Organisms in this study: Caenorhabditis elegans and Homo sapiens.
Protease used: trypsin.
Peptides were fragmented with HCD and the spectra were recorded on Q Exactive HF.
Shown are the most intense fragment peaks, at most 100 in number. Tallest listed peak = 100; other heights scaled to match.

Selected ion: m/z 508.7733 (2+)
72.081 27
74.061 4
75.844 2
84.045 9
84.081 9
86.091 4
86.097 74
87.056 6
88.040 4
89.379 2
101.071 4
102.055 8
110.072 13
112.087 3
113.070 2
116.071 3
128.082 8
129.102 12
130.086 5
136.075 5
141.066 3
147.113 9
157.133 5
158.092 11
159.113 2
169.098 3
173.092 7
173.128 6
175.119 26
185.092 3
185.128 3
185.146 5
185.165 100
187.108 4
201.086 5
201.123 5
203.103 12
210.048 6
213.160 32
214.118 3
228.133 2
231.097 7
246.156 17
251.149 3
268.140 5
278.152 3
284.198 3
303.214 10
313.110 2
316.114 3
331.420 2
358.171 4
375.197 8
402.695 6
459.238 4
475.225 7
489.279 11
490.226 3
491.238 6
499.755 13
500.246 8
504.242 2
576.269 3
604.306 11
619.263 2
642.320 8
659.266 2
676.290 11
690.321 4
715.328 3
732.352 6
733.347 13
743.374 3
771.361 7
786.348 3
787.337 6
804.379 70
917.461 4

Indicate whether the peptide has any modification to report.
No, none to report.

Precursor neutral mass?
Neutral mass = 2 × (m/z − 1.00728) = 1015.532 Da.

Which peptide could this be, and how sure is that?
VIAEDADRK [0.99]

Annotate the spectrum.
Imm-V = 72.081, Imm-E-H2O = 84.045, Imm-K-NH3 = 84.081, Imm-L/I = 86.097, Imm-D = 88.040, Imm-E = 102.055, Imm-R-NH3 = 112.087, y1-H2O = 129.102, y1-NH3 = 130.086, y1 = 147.113, int. IA-CO = 157.133, int. AE-CO = 173.092, int. IA = 185.128, a2 = 185.165, int. AE = 201.086, b2 = 213.160, b3 = 284.198, y2 = 303.214, int. AED = 316.114, y6-H2O^2 = 358.171, y7^2 = 402.695, y8^2 = 459.238, y4 = 489.279, y5 = 604.306, y6 = 733.347, y7 = 804.379, y8 = 917.461